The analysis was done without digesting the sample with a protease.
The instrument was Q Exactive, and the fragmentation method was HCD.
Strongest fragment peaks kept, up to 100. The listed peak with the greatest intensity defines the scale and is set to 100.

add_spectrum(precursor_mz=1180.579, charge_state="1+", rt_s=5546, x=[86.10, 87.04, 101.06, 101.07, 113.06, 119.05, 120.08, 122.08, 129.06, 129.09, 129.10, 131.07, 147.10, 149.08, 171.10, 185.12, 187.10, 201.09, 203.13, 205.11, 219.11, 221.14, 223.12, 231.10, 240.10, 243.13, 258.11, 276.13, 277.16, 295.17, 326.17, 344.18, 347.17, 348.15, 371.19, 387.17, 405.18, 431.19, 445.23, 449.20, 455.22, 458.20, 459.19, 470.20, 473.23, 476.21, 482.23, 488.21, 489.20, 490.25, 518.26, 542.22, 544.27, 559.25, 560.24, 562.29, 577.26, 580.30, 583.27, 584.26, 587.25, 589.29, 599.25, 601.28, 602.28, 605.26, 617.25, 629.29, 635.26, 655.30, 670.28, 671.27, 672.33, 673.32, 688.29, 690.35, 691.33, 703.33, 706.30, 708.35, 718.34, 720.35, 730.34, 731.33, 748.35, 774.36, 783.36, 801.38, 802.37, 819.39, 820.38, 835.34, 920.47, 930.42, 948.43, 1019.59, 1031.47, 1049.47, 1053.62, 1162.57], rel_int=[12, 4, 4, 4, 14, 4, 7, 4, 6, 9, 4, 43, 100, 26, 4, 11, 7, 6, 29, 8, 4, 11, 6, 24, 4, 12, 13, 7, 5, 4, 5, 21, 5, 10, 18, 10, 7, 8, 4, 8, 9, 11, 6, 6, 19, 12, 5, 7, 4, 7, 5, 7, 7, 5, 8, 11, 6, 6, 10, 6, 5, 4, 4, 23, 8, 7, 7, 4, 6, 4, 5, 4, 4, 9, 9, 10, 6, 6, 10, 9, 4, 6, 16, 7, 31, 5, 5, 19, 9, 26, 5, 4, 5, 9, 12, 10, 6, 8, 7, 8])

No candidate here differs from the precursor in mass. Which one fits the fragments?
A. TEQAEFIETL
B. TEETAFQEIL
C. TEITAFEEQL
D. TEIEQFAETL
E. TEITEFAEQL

Answer: D
Matches (b and y ions) = 5 for A, 2 for B, 4 for C, 10 for D and 4 for E.

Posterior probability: 99%
Explained peaks:
imm. L/I 86.10
imm. Q 101.07
imm. F 120.08
b2 231.10
b3 344.18
int(QFA) 347.17
int(FAE) 348.15
int(IEQ) 371.19
int(EQF-H2O) 387.17
int(EQF) 405.18
a4 445.23
int(FAET) 449.20
b4 473.23
int(EQFA) 476.21
int(IEQF) 518.26
y5-H2O 562.29
y5 580.30
b5-H2O 583.27
b5-NH3 584.26
b5 601.28
y6-H2O 690.35
y6-NH3 691.33
y6 708.35
a6 720.35
b6-H2O 730.34
b6-NH3 731.33
b6 748.35
b7-H2O 801.38
b7-NH3 802.37
b7 819.39
y7-NH3 820.38
b8-H2O 930.42
b8 948.43
b9-H2O 1031.47
b9 1049.47
precursor-H2O 1162.57